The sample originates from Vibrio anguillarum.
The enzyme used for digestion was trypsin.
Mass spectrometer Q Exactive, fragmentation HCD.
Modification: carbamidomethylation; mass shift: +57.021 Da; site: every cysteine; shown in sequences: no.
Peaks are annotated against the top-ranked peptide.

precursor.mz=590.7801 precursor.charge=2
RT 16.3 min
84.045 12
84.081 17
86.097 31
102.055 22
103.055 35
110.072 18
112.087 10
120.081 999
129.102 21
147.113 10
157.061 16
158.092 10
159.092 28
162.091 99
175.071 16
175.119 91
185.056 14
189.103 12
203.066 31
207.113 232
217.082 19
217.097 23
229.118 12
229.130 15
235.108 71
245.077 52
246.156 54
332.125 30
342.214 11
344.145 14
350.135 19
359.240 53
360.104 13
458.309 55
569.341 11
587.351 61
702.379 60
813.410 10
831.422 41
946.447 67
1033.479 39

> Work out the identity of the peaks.
| m/z | ion |
|---|---|
| 175.119 | y1 +R |
| 246.156 | y2 +A |
| 359.240 | y3 +I |
| 458.309 | y4 +V |
| 587.351 | y5 +E |
| 702.379 | y6 +D |
| 831.422 | y7 +E |
| 946.447 | y8 +D |
| 1033.479 | y9 +S |
| 235.108 | b2 +FS |
| 350.135 | b3 +D |
| 158.092 | y1-NH3 |
| 229.130 | y2-NH3 |
| 342.214 | y3-NH3 |
| 569.341 | y5-H2O |
| 813.410 | y7-H2O |
| 217.097 | b2-H2O |
| 332.125 | b3-H2O |
| 207.113 | a2 |
| 175.071 | internal-SD-CO |
| 185.056 | internal-SD-H2O |
| 203.066 | internal-SD |
| 217.082 | internal-DE-CO |
| 229.118 | internal-EV |
| 245.077 | internal-DE |
| 344.145 | internal-DEV |
| 360.104 | internal-DED |
| 84.045 | immonium E-H2O |
| 86.097 | immonium L/I |
| 102.055 | immonium E |
| 112.087 | immonium R-NH3 |
| 120.081 | immonium F |

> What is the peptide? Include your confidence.
- FSDEDEVIAR (almost certain)

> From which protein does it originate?
Betaine aldehyde dehydrogenase (betB, A0AAW4BB23), residues 393 to 402; number of other genes with the same peptide: 1.

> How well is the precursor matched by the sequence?
The m/z should be 590.7777 in theory, so the error is +4.1 ppm.